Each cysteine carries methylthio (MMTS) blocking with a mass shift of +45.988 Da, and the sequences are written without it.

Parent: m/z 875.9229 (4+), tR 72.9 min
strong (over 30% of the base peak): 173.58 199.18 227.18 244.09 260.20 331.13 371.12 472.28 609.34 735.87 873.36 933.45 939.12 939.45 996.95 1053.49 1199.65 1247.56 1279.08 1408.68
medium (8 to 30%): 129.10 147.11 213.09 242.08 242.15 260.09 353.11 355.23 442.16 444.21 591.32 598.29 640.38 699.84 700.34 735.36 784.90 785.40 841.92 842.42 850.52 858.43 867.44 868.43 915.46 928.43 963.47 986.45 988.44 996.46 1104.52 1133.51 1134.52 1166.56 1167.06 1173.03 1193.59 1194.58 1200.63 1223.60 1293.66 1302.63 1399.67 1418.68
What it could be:
* LLQDSGAPDGTLNIIHGQHDAVNFICDHPDIK as its M+1 isotope, about even
* LLQDSGAPDGTLNIIHGQ(+0.98)HDAVNFICDHPDIK, less likely
* LLQDSGAPDGTLN(+0.98)IIHGQHDAVNFICDHPDIK, less likely
Protein's organism: Mus musculus
Measured neutral mass: 3499.662 Da (M+1 peak)
What each peak is (top candidate):
939.45: y25+++ isotope
472.28: y4
199.18: a2
609.34: y5
873.36: y7
260.20: y2
331.13: internal QDS
1247.56: y10
996.95: y17++ isotope
227.18: b2
939.12: y25+++
986.45: y8
1167.06: y20++ isotope
147.11: y1
260.09: internal DSG
868.43: y23+++
355.23: b3
242.08: internal DSG-H2O
1134.52: y9 isotope
1399.67: y12-H2O
1133.51: y9
129.10: y1-H2O
444.21: internal LQDS
591.32: y5-H2O
996.46: y17++
598.29: internal PDGTLN
1166.56: y20++

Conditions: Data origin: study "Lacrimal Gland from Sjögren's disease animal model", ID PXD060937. Sample source (organism): Mus musculus. Lacrimal glands lysed in 8 M urea buffer, sonicated; 200 µg protein digested with trypsin/Lys-C on S-Trap; nanoLC (C18, 120 min gradient) on Orbitrap Fusion, DDA top-20 HCD, label-free quantitation. Proteins were cut into peptides with trypsin. Acquisition details: instrument Orbitrap Fusion ETD, fragmentation HCD.